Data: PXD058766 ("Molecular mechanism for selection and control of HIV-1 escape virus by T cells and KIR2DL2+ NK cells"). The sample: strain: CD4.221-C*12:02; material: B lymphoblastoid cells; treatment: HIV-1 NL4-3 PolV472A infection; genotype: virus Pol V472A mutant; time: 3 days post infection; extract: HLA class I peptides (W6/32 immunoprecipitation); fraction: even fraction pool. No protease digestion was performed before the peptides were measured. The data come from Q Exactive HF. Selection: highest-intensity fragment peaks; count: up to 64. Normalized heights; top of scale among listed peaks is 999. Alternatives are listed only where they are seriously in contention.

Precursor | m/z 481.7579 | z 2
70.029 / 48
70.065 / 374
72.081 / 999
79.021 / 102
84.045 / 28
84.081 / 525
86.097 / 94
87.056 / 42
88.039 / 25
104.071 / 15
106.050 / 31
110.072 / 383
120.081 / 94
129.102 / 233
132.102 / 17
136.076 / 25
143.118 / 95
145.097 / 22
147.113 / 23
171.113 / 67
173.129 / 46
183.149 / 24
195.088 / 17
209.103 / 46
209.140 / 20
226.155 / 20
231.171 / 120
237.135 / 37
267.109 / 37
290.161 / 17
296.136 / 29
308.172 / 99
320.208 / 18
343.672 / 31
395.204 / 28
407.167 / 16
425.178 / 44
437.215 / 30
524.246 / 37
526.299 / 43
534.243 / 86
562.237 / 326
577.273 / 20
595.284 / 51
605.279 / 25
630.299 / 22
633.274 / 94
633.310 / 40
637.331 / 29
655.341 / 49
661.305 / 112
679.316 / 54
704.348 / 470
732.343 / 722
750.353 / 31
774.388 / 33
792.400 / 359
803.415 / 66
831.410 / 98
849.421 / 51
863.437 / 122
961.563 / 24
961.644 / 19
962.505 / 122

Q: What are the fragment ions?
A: 72.081: imm(V) | 84.045: imm(E-H2O) | 86.097: imm(L/I) | 110.072: imm(H) | 132.102: y1 | 143.118: a2 | 171.113: b2 | 195.088: int GH | 209.103: int AH | 209.140: int HV-CO | 231.171: y2 | 237.135: int HV | 267.109: int HE | 290.161: b3-H2O | 296.136: int TGH | 308.172: b3 | 395.204: int TGHV | 425.178: int HETG | 437.215: b4 | 526.299: y5 | 577.273: b6-H2O | 595.284: b6 | 637.331: y6-H2O | 655.341: y6 | 704.348: a7 | 732.343: b7 | 774.388: y7-H2O | 792.400: y7 | 803.415: a8 | 831.410: b8 | 863.437: y8 | 962.505: parent

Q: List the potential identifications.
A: VAHETGHVL
Estimated probability: 99%
Other possibilities: none found

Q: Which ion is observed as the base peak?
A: The ion at m/z 72.081 is imm(V), corresponding to the immonium ion of valine.

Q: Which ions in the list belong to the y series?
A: y1, y2, y5, y6, y7 and y8.

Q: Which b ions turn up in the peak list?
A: b2, b3, b4, b6, b7 and b8.